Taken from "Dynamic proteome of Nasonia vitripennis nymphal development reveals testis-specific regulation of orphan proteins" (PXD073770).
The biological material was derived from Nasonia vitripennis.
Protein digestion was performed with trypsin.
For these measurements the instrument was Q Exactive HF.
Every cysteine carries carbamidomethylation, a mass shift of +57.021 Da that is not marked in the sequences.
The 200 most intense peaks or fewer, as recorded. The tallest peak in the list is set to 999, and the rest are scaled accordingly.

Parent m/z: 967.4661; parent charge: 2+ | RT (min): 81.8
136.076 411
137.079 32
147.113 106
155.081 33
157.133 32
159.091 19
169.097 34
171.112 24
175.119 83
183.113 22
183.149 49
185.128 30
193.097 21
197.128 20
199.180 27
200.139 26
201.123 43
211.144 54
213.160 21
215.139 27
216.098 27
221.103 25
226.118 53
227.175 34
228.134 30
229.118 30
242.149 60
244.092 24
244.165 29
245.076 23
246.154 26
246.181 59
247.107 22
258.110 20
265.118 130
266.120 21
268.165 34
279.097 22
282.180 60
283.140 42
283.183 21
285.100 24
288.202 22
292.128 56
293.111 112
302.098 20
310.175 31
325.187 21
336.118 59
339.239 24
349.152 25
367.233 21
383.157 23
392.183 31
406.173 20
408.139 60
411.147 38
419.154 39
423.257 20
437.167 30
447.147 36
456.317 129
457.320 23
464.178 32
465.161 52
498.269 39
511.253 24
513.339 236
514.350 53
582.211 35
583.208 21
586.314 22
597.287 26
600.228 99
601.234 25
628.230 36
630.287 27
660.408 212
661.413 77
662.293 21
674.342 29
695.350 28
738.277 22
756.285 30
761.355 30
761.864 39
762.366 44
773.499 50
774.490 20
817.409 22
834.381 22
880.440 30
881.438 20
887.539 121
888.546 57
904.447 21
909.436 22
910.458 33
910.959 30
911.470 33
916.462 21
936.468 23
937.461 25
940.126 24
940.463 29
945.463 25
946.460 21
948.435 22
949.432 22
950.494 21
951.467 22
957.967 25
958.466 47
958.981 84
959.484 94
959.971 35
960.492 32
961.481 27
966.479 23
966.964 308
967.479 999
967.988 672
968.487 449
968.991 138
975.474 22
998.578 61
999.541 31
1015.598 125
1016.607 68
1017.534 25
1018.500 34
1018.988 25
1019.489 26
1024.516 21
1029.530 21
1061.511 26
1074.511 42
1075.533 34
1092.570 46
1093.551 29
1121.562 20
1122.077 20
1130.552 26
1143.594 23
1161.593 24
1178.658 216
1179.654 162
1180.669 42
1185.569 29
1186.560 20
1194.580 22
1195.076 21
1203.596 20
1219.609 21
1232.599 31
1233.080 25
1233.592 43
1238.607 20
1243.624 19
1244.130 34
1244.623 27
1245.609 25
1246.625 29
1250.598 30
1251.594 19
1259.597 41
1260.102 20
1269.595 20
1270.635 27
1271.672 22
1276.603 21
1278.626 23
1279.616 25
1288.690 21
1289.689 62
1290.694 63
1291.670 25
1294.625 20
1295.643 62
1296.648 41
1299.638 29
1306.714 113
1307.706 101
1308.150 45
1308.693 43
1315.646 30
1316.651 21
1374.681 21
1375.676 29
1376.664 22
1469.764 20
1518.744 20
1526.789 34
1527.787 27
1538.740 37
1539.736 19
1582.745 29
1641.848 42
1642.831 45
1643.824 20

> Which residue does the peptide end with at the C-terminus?
Lysine, i.e. K.

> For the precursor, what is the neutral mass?
It comes to 1932.918 Da, via (m/z − 1.00728) × 2.

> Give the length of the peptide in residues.
Residues: 16.

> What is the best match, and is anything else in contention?
YEDGYQYQNIFGPLVK [high]

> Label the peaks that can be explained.
147.113  y1
246.181  y2
456.317  y4
513.339  y5
660.408  y6
773.499  y7
887.539  y8
1015.598  y9
1178.658  y10
1306.714  y11
1469.764  y12
1526.789  y13
1641.848  y14
293.111  b2
408.139  b3
465.161  b4
628.230  b5
756.285  b6
998.578  y9-NH3
1289.689  y11-NH3
447.147  b4-H2O
738.277  b6-H2O
265.118  a2
437.167  a4
600.228  a5
958.466  precursor-H2O^2
155.081  internal GP
183.149  internal PL-CO
200.139  internal NI-CO
211.144  internal PL
213.160  internal LV
228.134  internal NI
245.076  internal ED
268.165  internal GPL
292.128  internal YQ
302.098  internal EDG
336.118  internal DGY
349.152  internal GYQ
367.233  internal GPLV
406.173  internal YQN
464.178  internal DGYQ
136.076  imm(Y)
137.079  imm(Y) iso1
266.120  a2 iso1
457.320  y4 iso1
601.234  a5 iso1
661.413  y6 iso1
888.546  y8 iso1
1016.607  y9 iso1
1179.654  y10 iso1
1290.694  y11-NH3 iso1
1307.706  y11 iso1
1527.787  y13 iso1

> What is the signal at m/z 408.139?
m/z 408.139 is b3: the first 3 residues (YED), charge 1+.